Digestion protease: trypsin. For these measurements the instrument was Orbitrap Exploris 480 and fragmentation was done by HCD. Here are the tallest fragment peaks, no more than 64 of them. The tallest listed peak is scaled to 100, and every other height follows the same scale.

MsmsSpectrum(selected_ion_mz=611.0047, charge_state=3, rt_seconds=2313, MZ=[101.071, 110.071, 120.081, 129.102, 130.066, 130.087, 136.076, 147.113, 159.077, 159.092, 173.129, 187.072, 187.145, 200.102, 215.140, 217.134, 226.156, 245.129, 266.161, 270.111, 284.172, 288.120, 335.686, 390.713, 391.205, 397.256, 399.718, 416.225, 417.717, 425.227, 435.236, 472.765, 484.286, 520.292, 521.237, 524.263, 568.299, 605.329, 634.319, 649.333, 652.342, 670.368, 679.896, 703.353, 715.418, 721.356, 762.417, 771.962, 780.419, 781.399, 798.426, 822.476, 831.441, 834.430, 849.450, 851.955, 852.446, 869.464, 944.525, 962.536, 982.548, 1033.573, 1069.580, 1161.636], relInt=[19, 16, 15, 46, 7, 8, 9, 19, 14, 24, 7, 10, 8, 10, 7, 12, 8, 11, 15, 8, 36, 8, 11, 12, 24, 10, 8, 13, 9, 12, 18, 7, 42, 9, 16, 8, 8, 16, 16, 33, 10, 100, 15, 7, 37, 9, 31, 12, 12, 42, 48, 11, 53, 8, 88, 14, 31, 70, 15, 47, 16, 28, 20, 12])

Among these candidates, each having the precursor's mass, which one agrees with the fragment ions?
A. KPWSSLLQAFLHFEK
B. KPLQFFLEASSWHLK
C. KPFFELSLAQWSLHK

Answer: C
How many b and y ions does each candidate match? 3 for A, 7 for B and 22 for C.

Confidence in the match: almost certain
Labelled peaks: y5 at 670.368 | b7 at 849.450 | y7 at 869.464 | b7-H2O at 831.441 | y6 at 798.426 | b8 at 962.536 | y1-H2O at 129.102 | y6-NH3 at 781.399 | y4 at 484.286 | y2 at 284.172 | b5 at 649.333 | b6 at 762.417 | b9 at 1033.573 | W immonium at 159.092 | y6-NH3(2+) at 391.205 | y9 at 1069.580 | Q immonium at 101.071 | y1 at 147.113 | y7(2+) at 435.236 | H immonium at 110.071 | y8 at 982.548 | int PFFE at 521.237 | parent-NH3(3+) at 605.329 | y2-H2O at 266.161 | F immonium at 120.081 | b8-H2O at 944.525 | y14(2+) at 851.955 | b7-H2O(2+) at 416.225 | b10 at 1161.636 | y6-H2O at 780.419 | b7(2+) at 425.227 | int PF-CO at 217.134 | y6-H2O(2+) at 390.713 | int PF at 245.129 | y5(2+) at 335.686 | y3 at 397.256 | int AQ at 200.102 | int PFFELS at 721.356 | b4 at 520.292 | y6(2+) at 399.718 | b14-NH3(2+) at 834.430 | b2 at 226.156 | int WSLH at 524.263 | y1-NH3 at 130.087 | b8-H2O(2+) at 472.765